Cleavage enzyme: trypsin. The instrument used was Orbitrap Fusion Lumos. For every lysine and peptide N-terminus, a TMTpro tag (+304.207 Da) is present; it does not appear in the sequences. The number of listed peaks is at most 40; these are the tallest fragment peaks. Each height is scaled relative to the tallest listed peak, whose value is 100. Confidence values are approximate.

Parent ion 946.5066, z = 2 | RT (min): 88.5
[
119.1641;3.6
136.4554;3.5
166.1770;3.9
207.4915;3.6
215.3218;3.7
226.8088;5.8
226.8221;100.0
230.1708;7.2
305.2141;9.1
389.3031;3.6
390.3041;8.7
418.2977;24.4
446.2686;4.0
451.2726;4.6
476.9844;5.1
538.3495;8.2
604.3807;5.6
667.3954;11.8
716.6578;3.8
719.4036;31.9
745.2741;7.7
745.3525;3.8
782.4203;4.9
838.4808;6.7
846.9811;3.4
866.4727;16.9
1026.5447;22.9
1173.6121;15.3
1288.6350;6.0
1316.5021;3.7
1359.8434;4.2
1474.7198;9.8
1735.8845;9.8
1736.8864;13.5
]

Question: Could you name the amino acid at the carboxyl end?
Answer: Lysine (K).

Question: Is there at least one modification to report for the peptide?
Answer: None to report.

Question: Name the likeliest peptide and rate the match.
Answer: IWDFPFDESK
Confidence: 99%

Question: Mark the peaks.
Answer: 305.2141 is cleaved tag; 390.3041 is a1; 418.2977 is b1; 538.3495 is y2; 604.3807 is b2; 667.3954 is y3; 719.4036 is b3; 782.4203 is y4; 838.4808 is a4; 866.4727 is b4; 1026.5447 is y6; 1173.6121 is y7; 1288.6350 is y8; 1474.7198 is y9

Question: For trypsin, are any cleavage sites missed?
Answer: No site was missed.

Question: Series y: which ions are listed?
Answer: y2, y3, y4, y6, y7, y8 and y9.